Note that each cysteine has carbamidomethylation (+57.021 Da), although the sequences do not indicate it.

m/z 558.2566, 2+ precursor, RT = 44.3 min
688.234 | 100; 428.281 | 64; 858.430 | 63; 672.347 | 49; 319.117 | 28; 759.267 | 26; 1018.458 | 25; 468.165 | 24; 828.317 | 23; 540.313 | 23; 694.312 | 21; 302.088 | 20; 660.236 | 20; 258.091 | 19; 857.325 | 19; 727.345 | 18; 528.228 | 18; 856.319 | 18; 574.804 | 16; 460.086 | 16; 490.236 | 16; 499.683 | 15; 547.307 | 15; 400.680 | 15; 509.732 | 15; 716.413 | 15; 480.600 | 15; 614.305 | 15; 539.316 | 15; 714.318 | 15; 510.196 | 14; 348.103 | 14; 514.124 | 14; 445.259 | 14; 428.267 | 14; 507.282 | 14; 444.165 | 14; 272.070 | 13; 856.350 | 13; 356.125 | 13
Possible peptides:
1) PCWDEPAIK (99%)
Modifications: only the fixed ones | Chemical formula: C50H74N12O15S | Monoisotopic mass: 1114.5117 Da | Precursor error: -11.7 ppm | Precursor neutral mass: 1114.499 Da
Fragment annotation:
258.091	b2
428.281	y4
444.165	b3
509.732	y8^2
539.316	y5-H2O
660.236	a5
672.347	y6
688.234	b5
856.319	b7
857.325	b7 isotope
858.430	y7
1018.458	y8

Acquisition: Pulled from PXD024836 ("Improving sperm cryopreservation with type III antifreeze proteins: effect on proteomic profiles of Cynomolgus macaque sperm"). Sample conditions: organism: Macaca fascicularis; material: sperm. Proteins were subjected to digestion with trypsin. The mass spectrometer was timsTOF Pro.